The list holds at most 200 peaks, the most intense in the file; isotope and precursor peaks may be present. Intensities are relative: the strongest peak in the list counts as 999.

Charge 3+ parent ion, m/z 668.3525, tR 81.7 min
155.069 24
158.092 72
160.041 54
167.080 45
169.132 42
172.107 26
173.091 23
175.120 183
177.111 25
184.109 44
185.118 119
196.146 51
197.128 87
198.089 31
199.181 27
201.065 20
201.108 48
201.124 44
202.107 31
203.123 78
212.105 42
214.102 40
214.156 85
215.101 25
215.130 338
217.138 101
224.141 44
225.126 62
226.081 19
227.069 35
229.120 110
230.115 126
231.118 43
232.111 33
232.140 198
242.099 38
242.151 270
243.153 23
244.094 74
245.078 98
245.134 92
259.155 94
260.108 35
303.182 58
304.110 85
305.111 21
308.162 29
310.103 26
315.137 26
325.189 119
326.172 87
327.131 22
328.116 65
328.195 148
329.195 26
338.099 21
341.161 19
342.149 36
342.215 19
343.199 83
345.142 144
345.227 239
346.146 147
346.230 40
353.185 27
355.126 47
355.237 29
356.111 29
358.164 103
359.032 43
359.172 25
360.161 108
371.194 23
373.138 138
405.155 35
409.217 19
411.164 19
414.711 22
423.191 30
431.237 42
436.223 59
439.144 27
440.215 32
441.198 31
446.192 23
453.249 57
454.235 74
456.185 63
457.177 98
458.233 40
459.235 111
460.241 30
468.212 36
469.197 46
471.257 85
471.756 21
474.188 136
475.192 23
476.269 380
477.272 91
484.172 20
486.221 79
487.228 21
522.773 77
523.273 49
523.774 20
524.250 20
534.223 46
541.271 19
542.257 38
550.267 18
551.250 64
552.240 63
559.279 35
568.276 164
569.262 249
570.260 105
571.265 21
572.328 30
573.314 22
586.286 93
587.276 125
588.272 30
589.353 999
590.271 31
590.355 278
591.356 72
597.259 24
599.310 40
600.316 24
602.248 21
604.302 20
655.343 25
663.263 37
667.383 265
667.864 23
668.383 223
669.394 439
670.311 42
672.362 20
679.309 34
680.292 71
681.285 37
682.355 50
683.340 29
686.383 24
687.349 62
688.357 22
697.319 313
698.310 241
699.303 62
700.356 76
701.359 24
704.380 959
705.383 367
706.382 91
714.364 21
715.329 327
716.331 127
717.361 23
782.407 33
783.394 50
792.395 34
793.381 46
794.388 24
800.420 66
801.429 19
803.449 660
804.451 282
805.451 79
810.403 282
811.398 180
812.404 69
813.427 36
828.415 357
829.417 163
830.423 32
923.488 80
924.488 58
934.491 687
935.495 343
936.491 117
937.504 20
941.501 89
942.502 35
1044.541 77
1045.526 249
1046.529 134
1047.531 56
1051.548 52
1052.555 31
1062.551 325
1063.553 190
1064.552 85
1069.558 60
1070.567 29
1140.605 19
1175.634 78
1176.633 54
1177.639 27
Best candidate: QLTQDEIIQMVDLMIGR (confidence 99%)
Molecular formula: C85H147N23O28S2 | Calculated mass: 2002.0227 Da | Precursor mass error: +6.5 ppm | Bond coverage: 15 of 16 | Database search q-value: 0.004 | Protein's organism: Mycolicibacterium smegmatis | Precursor neutral mass: 2002.036 Da | Residues the ladder does not order: Q1-L2
Marked peaks:
- y1-17, 158.092
- y1, 175.120
- internal DL-28, 201.124
- internal MV-28, 203.123
- internal TQ-18, 212.105
- a2, 214.156
- internal LM-28, 217.138
- b2-18, 224.141
- b2-17, 225.126
- internal DE-18, 227.069
- internal DL, 229.120
- internal TQ, 230.115
- internal MV, 231.118
- internal QM-28, 232.111
- y2, 232.140
- b2, 242.151
- b2 M+1, 243.153
- internal QD, 244.094
- internal DE, 245.078
- internal LM, 245.134
- internal QM, 260.108
- b3-18, 325.189
- b3-17, 326.172
- internal TQD-18, 327.131
- b3, 343.199
- internal TQD, 345.142
- y3, 345.227
- internal MVD, 346.146
- y3 M+1, 346.230
- internal QDE-18, 355.126
- internal IIQ, 355.237
- internal DEI, 358.164
- internal DLM, 360.161
- internal QDE, 373.138
- b4-18, 453.249
- b4-17, 454.235
- b4, 471.257
- internal TQDE, 474.188
- internal TQDE M+1, 475.192
- y4, 476.269
- y4 M+1, 477.272
- internal QDEI, 486.221
- internal QDEI M+1, 487.228
- y9-18^2+, 522.773
- y9-18^2+ M+1, 523.273
- y9-18^2+ M+2, 523.774
- b5-18, 568.276
- b5-17, 569.262
- b5-17 M+1, 570.260
- b5-17 M+2, 571.265
- y5-17, 572.328
- b5, 586.286
- y5, 589.353
- y5 M+1, 590.355
- y5 M+2, 591.356
- y6-17, 687.349
- y6-17 M+1, 688.357
- b6-18, 697.319
- b6-17, 698.310
- y6, 704.380
- y6 M+1, 705.383
- y6 M+2, 706.382
- b6, 715.329
- b6 M+1, 716.331
- a7, 800.420
- a7 M+1, 801.429
- y7, 803.449
- y7 M+1, 804.451
- y7 M+2, 805.451
- b7-18, 810.403
- b7, 828.415
- b7 M+1, 829.417
- b7 M+2, 830.423
- b8-18, 923.488
- b8-18 M+1, 924.488
- y8, 934.491
- y8 M+1, 935.495
- y8 M+2, 936.491
- b8, 941.501
- b8 M+1, 942.502
- y9-18, 1044.541
- y9-17, 1045.526
- y9-17 M+1, 1046.529
- y9-17 M+2, 1047.531
- b9-18, 1051.548
- b9-18 M+1, 1052.555
- y9, 1062.551
- y9 M+1, 1063.553
- y9 M+2, 1064.552
- b9, 1069.558
- b9 M+1, 1070.567
- y10, 1175.634
- y10 M+1, 1176.633
- y10 M+2, 1177.639

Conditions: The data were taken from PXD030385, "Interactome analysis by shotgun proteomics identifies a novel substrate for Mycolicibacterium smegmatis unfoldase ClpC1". The biological material was derived from Mycolicibacterium smegmatis MC2 155. Anti-FLAG co-IP, SDS-PAGE, in-gel DTT/iodoacetamide and trypsin digestion, C18 desalting; Ultimate 3000 nano-LC, 150-min gradient, Q Exactive Orbitrap, data-dependent top10 HCD. Conditions of this sample: strain: MC2155; treatment: anti-FLAG co-immunoprecipitation. Proteins were digested with trypsin. Acquired on Q Exactive.